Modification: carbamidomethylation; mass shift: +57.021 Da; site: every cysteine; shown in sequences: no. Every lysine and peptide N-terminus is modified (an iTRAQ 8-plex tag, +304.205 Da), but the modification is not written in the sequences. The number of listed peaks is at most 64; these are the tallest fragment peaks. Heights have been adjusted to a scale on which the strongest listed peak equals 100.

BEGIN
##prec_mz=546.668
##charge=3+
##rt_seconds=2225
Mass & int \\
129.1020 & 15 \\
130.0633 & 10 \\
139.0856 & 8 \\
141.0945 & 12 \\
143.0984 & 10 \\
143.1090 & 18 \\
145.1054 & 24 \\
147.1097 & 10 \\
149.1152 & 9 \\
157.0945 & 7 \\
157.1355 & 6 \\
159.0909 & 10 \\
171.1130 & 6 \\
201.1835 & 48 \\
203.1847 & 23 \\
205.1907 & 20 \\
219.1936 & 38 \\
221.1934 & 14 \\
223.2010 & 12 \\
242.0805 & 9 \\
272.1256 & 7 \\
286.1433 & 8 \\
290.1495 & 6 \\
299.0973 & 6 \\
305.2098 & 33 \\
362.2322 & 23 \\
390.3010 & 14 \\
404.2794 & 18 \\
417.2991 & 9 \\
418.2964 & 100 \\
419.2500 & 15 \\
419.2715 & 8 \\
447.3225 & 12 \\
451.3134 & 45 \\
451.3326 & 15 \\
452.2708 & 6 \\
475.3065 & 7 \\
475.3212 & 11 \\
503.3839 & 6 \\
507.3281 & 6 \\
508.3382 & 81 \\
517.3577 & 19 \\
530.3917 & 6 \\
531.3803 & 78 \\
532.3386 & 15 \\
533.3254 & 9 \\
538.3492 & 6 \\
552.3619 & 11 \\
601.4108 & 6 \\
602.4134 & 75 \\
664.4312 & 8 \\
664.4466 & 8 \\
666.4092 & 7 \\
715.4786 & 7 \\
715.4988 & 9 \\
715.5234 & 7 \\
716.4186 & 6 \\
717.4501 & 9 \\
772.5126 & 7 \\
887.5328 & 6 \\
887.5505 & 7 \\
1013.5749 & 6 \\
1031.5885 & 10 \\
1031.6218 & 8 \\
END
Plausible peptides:
* LLALGDSGVGK	0.99
Molecular formula: C59[13C]14H128N18[15N]2O21 | Matched intensity: 45% | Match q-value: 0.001 | Taxon: Felis catus | Order taken from the database: none
Marked peaks:
| m/z | ion |
|---|---|
| 418.2964 | b1 |
| 508.3382 | y2 |
| 531.3803 | b2 |
| 602.4134 | b3 |
| 451.3134 | y1 |
| 305.2098 | tag ion |
| 390.3010 | a1 |
| 1031.5885 | b8 |
| 715.4988 | b4 |
| 664.4312 | y4 |
| 887.5505 | b6 |
| 772.5126 | b5 |
| 503.3839 | a2 |
| 171.1130 | internal LG |
| 1013.5749 | b8-H2O |

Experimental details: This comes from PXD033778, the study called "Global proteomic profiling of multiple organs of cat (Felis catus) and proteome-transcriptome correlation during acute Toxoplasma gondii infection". The sample comes from Felis catus. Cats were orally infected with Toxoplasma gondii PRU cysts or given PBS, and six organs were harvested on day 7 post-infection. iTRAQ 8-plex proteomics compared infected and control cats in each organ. Sample conditions: time: 7 days post-infection. enzyme=trypsin. Recorded on TripleTOF 5600.